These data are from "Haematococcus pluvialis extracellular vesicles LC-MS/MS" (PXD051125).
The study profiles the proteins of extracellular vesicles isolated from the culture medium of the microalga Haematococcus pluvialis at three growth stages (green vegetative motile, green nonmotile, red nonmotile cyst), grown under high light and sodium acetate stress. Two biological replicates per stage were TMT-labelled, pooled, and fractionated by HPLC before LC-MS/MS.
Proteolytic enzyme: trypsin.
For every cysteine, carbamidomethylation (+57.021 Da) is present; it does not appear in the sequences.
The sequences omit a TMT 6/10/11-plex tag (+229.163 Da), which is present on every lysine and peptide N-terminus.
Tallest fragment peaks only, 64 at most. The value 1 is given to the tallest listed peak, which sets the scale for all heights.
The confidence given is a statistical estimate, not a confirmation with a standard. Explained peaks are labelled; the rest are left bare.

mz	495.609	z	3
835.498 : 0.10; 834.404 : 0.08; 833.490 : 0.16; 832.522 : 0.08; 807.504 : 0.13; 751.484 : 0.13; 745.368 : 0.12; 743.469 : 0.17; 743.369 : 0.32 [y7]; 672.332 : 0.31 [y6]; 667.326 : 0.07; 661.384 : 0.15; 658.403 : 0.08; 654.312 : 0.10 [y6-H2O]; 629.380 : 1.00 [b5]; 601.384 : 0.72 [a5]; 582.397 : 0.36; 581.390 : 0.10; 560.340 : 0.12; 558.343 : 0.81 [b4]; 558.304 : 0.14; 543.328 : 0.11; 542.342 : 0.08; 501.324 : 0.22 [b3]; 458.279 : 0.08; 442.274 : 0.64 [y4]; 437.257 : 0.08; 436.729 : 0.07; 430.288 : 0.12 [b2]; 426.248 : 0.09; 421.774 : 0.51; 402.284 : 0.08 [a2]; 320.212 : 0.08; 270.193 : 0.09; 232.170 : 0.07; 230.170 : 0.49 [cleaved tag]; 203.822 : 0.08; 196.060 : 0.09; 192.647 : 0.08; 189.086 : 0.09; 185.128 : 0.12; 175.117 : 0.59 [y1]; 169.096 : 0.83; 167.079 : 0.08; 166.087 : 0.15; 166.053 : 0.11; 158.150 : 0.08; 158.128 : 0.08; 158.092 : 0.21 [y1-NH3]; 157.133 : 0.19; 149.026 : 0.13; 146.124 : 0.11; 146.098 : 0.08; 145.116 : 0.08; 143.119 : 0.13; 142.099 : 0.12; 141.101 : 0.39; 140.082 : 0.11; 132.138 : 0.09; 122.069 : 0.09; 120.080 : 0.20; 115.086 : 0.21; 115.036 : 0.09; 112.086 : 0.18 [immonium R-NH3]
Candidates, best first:
- SIAGALADDPAVR	90%
Modifications: only the fixed ones
Calculated monoisotopic mass: 1483.8197 Da
Backbone bonds with an ion: 8 of 12
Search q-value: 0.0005
Observed mass: 1483.805 Da